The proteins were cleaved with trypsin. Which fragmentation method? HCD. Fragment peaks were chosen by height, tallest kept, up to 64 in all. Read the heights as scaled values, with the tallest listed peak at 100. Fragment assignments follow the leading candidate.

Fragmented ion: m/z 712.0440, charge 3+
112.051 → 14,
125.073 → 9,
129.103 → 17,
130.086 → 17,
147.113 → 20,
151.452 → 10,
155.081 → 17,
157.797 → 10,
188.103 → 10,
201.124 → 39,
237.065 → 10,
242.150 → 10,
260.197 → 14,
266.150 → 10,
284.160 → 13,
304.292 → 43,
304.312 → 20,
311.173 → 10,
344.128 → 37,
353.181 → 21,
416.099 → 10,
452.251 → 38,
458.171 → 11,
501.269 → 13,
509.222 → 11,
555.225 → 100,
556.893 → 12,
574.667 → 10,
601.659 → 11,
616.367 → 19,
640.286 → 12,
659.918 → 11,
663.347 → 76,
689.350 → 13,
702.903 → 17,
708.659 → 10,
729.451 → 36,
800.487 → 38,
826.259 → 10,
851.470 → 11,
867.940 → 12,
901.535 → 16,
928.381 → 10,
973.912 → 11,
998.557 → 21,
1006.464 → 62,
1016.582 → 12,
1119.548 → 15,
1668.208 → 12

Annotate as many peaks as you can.
147.113 y1, 260.197 y2, 616.367 y5, 729.451 y6, 800.487 y7, 901.535 y8, 284.160 b3, 452.251 b5, 663.347 b8, 1006.464 b11, 1119.548 b12, 129.103 y1-H2O, 130.086 y1-NH3, 998.557 y9-NH3, 266.150 b3-H2O, 344.128 internal-PMD, 353.181 internal-PSPA, 555.225 internal-PGGPMD

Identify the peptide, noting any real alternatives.
#1 VPSPAPGGPMDINTALQEVLK (98%)

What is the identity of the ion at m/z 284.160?
It is b3 at m/z 284.160: the first 3 residues (VPS), charge 1+.

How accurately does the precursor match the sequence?
Calculated m/z: 712.0453; error: -1.8 ppm.

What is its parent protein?
40S ribosomal protein S12 (A0A913WST4), residues 9 to 29.

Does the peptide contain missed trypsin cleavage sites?
No.